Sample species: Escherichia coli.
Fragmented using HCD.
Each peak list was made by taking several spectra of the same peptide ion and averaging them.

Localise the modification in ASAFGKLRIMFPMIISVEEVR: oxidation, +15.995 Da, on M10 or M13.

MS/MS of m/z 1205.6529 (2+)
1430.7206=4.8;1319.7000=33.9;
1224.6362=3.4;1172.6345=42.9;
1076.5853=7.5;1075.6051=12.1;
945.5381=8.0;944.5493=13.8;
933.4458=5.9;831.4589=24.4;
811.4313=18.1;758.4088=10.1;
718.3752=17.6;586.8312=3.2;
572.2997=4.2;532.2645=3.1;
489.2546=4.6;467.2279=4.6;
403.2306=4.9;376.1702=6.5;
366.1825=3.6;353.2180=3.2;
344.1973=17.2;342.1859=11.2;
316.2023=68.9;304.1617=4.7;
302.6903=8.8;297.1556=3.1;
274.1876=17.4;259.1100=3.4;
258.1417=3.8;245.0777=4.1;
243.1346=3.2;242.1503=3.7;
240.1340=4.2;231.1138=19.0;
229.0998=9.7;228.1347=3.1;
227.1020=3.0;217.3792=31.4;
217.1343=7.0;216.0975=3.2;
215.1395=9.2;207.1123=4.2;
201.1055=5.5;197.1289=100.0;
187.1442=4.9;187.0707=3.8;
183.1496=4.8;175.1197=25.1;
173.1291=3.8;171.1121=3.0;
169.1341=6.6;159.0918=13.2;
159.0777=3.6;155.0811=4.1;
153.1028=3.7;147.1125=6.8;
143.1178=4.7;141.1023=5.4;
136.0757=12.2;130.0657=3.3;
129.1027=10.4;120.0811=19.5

The modification is located at M10, i.e. ASAFGKLRIM(ox)FPMIISVEEVR. The site that agrees with y10++ at 586.8312 and y10 at 1172.6345 is M10 and not M13.

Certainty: 99%
What each peak is: 120.0811 -> Imm-F | 159.0777 -> b2 | 175.1197 -> y1 | 274.1876 -> y2 | 342.1859 -> int PMI | 376.1702 -> int FPM | 403.2306 -> y3 | 489.2546 -> int FPMI | 532.2645 -> y4 | 586.8312 -> y10++ | 718.3752 -> y6 | 831.4589 -> b8 | 944.5493 -> b9 | 945.5381 -> b9 isotope | 1075.6051 -> y9 | 1172.6345 -> y10 | 1319.7000 -> y11